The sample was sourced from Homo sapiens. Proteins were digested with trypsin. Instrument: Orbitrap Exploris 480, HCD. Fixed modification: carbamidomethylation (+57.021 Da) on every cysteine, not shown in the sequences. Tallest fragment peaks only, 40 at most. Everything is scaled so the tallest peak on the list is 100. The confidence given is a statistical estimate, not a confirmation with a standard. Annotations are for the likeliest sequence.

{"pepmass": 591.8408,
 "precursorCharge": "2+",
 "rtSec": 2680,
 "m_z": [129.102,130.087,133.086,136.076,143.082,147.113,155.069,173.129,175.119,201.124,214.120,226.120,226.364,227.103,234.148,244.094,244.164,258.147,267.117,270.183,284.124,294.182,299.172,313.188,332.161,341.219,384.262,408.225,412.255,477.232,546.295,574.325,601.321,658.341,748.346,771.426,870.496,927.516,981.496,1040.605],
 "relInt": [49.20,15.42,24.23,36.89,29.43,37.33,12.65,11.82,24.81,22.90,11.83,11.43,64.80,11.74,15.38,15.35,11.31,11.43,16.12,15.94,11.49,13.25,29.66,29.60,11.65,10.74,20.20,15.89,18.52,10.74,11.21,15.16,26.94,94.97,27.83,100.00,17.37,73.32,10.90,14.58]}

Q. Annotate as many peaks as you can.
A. 129.102 (y(1)-H2O); 130.087 (y(1)-NH3); 143.082 (b(2)); 147.113 (y(1)); 227.103 (PE internal); 258.147 (y(2)-H2O); 270.183 (LGV internal); 284.124 (GPE internal); 313.188 (b(4)); 341.219 (ALGV internal); 384.262 (a(5)); 412.255 (b(5)); 601.321 (y(5)); 658.341 (y(6)); 771.426 (y(7)); 870.496 (y(8)); 927.516 (y(9)); 1040.605 (y(10))

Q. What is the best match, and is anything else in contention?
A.
1. AALGVLGPEVEK (very strong)

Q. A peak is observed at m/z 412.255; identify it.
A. The peak at m/z 412.255 is b(5): the first 5 residues (AALGV), charge 1+.

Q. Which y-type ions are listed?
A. y1, y5, y6, y7, y8, y9 and y10.